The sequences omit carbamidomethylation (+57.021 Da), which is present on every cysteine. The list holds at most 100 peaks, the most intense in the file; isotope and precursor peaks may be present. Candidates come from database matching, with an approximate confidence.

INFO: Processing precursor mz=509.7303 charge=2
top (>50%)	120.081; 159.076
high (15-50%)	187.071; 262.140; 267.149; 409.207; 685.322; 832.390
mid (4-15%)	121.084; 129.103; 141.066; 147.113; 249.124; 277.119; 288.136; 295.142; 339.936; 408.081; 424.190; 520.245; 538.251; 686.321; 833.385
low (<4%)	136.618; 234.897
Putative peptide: DAFFEFDK, probability 0.99
Mods: none
Calculated monoisotopic mass: 1017.4444 Da
Error: +1.7 ppm
Explained intensity: 92%
Backbone bonds with an ion: 6 of 7
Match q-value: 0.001
Protein's organism: Ramazzottius varieornatus
Marked peaks:
imm F	120.081
imm F isotope	121.084
y1-H2O	129.103
y1	147.113
a2	159.076
b2	187.071
int FE-CO	249.124
y2	262.140
int FF-CO	267.149
int FE	277.119
int FF	295.142
y3	409.207
int FFE	424.190
y4-H2O	520.245
y4	538.251
y5	685.322
y5 isotope	686.321
y6	832.390

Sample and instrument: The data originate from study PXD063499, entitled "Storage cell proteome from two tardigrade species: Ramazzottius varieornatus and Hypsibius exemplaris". Species in the dataset: Ramazzottius varieornatus and Hypsibius exemplaris. Sample conditions: material: storage cells; treatment: starved 48 h. Proteins were cut into peptides with trypsin. The instrument in this experiment was Orbitrap Exploris 480; ions were fragmented by HCD.